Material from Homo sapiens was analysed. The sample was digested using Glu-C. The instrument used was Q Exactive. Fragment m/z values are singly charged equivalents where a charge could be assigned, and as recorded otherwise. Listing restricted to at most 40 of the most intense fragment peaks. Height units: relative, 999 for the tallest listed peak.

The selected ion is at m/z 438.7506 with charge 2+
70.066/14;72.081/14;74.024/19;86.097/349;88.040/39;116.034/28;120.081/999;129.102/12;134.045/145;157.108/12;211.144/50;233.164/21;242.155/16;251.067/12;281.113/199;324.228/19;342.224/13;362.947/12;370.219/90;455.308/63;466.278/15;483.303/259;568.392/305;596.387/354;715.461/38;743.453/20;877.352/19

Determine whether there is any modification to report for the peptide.
None to report.

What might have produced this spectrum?
RNVLIFD, 95%

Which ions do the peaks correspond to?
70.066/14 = unassigned;72.081/14 = V immonium;74.024/19 = unassigned;86.097/349 = L/I immonium;88.040/39 = D immonium;116.034/28 = y1-H2O+;120.081/999 = F immonium;129.102/12 = unassigned;134.045/145 = y1+;157.108/12 = unassigned;211.144/50 = unassigned;233.164/21 = unassigned;242.155/16 = b4++;251.067/12 = unassigned;281.113/199 = y2+;324.228/19 = unassigned;342.224/13 = a3+;362.947/12 = unassigned;370.219/90 = b3+;455.308/63 = a4+;466.278/15 = b4-NH3+;483.303/259 = b4+;568.392/305 = a5+;596.387/354 = b5+;715.461/38 = a6+;743.453/20 = b6+;877.352/19 = unassigned

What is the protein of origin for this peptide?
Heat shock cognate 71 kDa protein (HSPA8, P11142), residues 193 to 199; number of other genes with the same peptide: 3.

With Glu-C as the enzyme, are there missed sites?
Count: 0.

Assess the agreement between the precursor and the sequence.
theoretical_mz=438.7505; error=+0.2 ppm.

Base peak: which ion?
What appears at m/z 120.081 is F immonium, namely the immonium ion of phenylalanine.